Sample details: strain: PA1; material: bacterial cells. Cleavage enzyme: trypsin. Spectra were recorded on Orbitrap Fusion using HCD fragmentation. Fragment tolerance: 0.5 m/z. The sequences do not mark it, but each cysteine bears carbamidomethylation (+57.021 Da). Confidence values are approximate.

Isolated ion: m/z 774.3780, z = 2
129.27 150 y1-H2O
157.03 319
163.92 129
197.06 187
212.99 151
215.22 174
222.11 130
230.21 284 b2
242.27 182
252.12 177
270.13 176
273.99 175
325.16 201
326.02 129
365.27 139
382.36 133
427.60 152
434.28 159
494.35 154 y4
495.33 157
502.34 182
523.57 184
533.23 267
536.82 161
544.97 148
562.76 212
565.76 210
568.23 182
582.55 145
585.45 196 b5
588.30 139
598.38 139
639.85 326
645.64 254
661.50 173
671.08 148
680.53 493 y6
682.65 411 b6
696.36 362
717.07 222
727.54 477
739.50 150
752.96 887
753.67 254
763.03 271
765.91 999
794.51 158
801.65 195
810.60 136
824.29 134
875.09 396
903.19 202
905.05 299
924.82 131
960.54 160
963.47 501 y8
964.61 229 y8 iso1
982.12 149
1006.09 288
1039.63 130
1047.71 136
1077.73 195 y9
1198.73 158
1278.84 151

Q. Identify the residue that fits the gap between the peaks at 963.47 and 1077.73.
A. Here the gap is 114.26, a match for asparagine (N) with its residue mass of 114.04.

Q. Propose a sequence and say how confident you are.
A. QTLQNPWDAFAEK
Estimated confidence: confident

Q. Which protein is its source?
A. 30S ribosomal protein S1 (rpsA, A0A1S1P200), residues 358 to 370.

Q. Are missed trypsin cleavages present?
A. It has none.